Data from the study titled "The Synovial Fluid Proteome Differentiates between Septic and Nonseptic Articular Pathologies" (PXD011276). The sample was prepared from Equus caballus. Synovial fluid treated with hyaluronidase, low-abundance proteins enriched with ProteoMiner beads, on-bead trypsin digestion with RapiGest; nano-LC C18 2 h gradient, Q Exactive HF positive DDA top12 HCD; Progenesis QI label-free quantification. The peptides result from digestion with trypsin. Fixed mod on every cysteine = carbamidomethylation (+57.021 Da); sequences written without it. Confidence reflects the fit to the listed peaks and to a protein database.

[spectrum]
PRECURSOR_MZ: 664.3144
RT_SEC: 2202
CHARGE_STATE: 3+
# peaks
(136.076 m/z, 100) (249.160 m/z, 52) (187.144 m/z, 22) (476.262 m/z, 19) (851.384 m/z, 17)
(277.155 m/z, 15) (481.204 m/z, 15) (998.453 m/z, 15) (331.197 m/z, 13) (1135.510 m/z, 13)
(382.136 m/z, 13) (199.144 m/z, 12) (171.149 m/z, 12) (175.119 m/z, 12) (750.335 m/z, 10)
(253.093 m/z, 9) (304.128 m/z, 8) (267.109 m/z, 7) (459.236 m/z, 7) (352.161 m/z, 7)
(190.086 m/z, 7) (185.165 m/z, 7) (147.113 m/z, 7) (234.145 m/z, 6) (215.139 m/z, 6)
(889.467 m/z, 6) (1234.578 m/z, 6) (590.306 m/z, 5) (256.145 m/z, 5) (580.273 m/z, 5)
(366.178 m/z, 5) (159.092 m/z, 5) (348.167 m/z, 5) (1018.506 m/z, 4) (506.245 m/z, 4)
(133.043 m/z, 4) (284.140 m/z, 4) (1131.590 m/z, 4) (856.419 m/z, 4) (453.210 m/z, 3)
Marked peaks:
136.076,imm Y
249.160,a2
476.262,y4
851.384,y7
277.155,b2
481.204,internal VDHE
998.453,y8
1135.510,y9
382.136,internal DHE
175.119,y1
750.335,y6
253.093,internal DH
267.109,internal HE
459.236,y4-NH3
352.161,internal VDH
1234.578,y10
590.306,y5
366.178,internal HEV
348.167,internal HEV-H2O
133.043,imm C(cam)
856.419,b7
Possible sequences:
- YLVDHEVHFTCNPGFR	99%
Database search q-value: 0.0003; From protein: Fibulin-7 (FBLN7, F6WD07); Organism: Equus caballus